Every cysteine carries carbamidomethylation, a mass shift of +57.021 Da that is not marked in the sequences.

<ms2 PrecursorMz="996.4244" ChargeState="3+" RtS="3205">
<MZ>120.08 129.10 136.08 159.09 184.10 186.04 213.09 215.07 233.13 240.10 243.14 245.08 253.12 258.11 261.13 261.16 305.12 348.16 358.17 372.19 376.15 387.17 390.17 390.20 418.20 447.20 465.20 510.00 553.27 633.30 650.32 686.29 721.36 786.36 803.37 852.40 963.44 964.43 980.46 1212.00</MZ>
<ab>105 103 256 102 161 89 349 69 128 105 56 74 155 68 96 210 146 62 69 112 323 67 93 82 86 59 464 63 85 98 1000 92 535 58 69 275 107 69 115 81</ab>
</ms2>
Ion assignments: 261.16 y2+; 390.20 y3+; 553.27 y4+; 650.32 y5+; 721.36 y6+; 852.40 y7+; 980.46 y8+; 258.11 b2+; 803.37 b7+; 129.10 y1-H2O+; 372.19 y3-H2O+; 633.30 y5-NH3+; 963.44 y8-NH3+; 240.10 b2-H2O+; 387.17 b3-H2O+; 686.29 b6-H2O+; 233.13 int PY-CO; 243.14 int EI; 245.08 int DE; 261.13 int PY; 358.17 int DEI; 390.17 int PYE; 120.08 Imm-F; 136.08 Imm-Y; 159.09 Imm-W
Leading candidate: EQFGNQVCGLSDDEIEWQMAPYENK
Probability: 0.90
Formula: C128H187N33O46S2
Mass error: -7.9 ppm
Intensity explained: 65%
From protein: Disintegrin and metalloproteinase domain-containing protein 30 (ADAM30, Q9UKF2)
Protein positions: 165-189
Protein's organism: Homo sapiens

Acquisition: The analysed material came from Homo sapiens. For digestion, trypsin was used. Ions fragmented via HCD.